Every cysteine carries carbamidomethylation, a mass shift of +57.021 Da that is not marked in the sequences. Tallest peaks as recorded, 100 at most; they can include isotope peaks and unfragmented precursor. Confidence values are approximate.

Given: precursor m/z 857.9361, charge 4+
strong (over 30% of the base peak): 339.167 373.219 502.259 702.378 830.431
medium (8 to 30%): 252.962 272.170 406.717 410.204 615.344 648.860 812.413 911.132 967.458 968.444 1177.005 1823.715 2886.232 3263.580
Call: TEEFLQEAKGKNVVGTYSIEEFVQSLETPR
Estimated probability: 60%
Alternatives: anything else, probability 40%
Measured neutral mass: 3427.715 Da
Fragment matches: 272.170: y2 | 373.219: y3 | 406.717: y7-H2O++ | 502.259: y4 | 615.344: y5 | 702.378: y6 | 812.413: y7-H2O | 830.431: y7

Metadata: Protease used: trypsin.